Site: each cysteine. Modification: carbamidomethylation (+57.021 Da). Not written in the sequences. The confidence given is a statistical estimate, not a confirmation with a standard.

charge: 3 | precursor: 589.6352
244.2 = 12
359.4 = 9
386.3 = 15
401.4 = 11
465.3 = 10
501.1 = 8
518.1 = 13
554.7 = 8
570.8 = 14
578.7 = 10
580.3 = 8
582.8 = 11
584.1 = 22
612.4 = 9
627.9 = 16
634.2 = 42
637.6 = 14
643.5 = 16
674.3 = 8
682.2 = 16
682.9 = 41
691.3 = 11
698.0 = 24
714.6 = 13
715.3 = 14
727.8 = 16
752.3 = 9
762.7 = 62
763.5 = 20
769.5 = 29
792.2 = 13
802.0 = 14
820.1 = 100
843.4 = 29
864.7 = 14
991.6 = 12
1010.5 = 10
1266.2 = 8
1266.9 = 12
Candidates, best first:
1) KDEKPPTQEAGAEAPAK - confident, 99%
PTMs: none
Elemental formula: C75H123N21O28
Calculated mass: 1765.8846 Da
Bond coverage: 8 of 16
Neutral mass: 1765.884 Da
Residues the ladder does not order: P5-Q8, G11-E13, A14-K17
Fragment annotation: 244.2 b2, 386.3 y4, 580.3 b5-H2O, 584.1 precursor-H2O+++, 634.2 y13++, 643.5 y7, 691.3 b13++, 698.0 y14++, 714.6 y8, 762.7 y15++, 802.0 b16-H2O++, 820.1 y16++, 843.4 y9, 1266.9 y13

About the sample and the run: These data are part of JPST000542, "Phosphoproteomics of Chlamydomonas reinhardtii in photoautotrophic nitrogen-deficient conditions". Phosphopeptide-enriched digests of Chlamydomonas cells analysed by LC-MS/MS on an LTQ Orbitrap. The sample: organism: Chlamydomonas reinhardtii; material: cells; genotype: wild type; medium: photoautotrophic, nitrogen-deficient, air with 5% CO2. The peptides come from proteins digested with trypsin. Instrument | LTQ Orbitrap. Fragments were measured at unit resolution, so match them within 0.5 m/z.